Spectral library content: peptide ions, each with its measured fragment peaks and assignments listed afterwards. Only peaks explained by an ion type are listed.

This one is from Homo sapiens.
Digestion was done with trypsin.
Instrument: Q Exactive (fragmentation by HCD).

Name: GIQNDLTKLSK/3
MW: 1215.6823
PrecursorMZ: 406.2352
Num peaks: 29
101.071 92 imm. Q
129.102 239 y1-H2O
130.086 105 y1-NH3
143.118 999 a2
147.113 144 y1
171.113 113 b2
201.123 28 LS internal
216.134 54 y2-H2O
230.077 27 ND internal
230.150 63 TK internal
234.145 173 y2
329.218 20 y3-H2O
343.234 21 LTK internal
345.231 20 y6²⁺
347.229 118 y3
358.136 21 QND internal
402.744 33 y7²⁺
430.266 21 TKLS internal
457.313 21 y4-H2O
459.766 32 y8²⁺
475.323 70 y4
514.790 216 y9-H2O²⁺
515.284 299 y9-NH3²⁺
523.796 19 y9²⁺
558.361 28 y5-H2O
576.371 181 y5
689.454 84 y6
804.480 77 y7
918.525 43 y8
Posterior probability: 0.99

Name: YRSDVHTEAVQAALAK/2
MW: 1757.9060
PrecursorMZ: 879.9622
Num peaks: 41
110.071 161 imm. H
129.102 188 y1-H2O
130.086 52 y1-NH3
147.112 120 y1
218.150 222 y2
331.233 172 y3
402.271 147 y4
473.308 123 y5
494.727 71 b8²⁺
522.230 224 b4
530.245 205 b9²⁺
579.779 215 b10²⁺
601.366 105 y6
621.299 90 b5
643.808 551 b11²⁺
670.319 58 b12-H2O²⁺
670.818 63 b12-NH3²⁺
679.327 975 b12²⁺
705.840 77 b13-H2O²⁺
706.335 109 b13-NH3²⁺
714.845 999 b13²⁺
758.356 102 b6
762.382 56 b14-H2O²⁺
771.387 316 b14²⁺
771.470 68 y8
806.905 234 b15²⁺
870.954 148 prec-H2O²⁺
871.450 236 prec-NH3²⁺
988.447 132 b8
1001.563 62 y10
1059.485 104 b9
1130.557 59 a10
1158.552 224 b10
1237.686 87 y12
1286.613 134 b11
1329.654 54 a12
1357.648 138 b12
1400.693 80 a13
1428.685 202 b13
1541.770 166 b14
1612.809 90 b15
Posterior probability: 0.99

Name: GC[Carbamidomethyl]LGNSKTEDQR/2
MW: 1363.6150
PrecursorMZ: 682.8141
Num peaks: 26
133.043 41 imm. C(cam)
175.119 117 y1
190.064 60 a2
218.059 498 b2
286.151 64 y2-NH3
303.177 999 y2
331.143 53 b3
418.203 73 y3
517.745 112 y9²⁺
547.245 61 y4
574.287 175 y10²⁺
648.294 251 y5
654.302 46 y11²⁺
673.809 86 prec-H2O²⁺
674.300 97 prec-NH3²⁺
776.388 173 y6
845.403 70 y7-H2O
863.420 286 y7
960.437 39 y8-NH3
977.463 154 y8
1017.456 165 y9-NH3
1034.484 564 y9
1045.427 41 b10-NH3
1062.450 307 b10
1130.540 42 y10-NH3
1147.568 192 y10
Posterior probability: 0.99